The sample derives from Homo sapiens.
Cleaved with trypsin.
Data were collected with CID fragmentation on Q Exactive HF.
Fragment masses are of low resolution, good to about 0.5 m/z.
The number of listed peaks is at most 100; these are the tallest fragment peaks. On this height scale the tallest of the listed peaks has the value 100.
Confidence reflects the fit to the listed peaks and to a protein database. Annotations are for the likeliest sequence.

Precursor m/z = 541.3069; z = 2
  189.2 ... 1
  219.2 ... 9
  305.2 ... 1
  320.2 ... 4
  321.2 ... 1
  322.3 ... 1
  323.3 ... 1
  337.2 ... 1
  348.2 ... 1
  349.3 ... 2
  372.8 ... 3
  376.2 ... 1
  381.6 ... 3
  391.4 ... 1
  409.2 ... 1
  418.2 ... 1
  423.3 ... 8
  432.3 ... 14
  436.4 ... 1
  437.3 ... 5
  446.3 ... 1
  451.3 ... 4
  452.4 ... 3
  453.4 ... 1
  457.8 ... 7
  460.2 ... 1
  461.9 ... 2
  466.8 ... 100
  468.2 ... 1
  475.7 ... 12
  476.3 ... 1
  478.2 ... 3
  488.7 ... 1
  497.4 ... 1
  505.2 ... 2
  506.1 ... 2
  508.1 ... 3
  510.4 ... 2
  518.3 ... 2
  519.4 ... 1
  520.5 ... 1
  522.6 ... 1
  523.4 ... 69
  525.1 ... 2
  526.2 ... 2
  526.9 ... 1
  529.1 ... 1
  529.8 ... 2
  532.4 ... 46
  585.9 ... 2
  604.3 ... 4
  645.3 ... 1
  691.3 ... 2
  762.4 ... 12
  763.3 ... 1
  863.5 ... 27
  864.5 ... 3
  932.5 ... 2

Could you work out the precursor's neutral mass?
1080.599 Da, obtained as 2 × (m/z − 1.00728).

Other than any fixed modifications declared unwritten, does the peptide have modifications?
Yes, report a TMTpro tag on the N-terminus.

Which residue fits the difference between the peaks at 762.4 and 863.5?
With a residue mass of 101.0, threonine (T) matches the gap of 101.1.

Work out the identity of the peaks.
219.2 (y2 +SL); 320.2 (y3 +T); 478.2 (y5 +SA); 604.3 (b3 +(+304.21)-GLE); 762.4 (b5 +SA); 863.5 (b6 +T); 932.5 (b7-H2O); 532.4 (precursor-H2O++); 763.3 (b5 isotope); 864.5 (b6 isotope)

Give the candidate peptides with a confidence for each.
(+304.21)-GLESATSL 98%

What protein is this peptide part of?
Ribonuclease H2 subunit A (RNASEH2A, O75792), residues 292 to 299.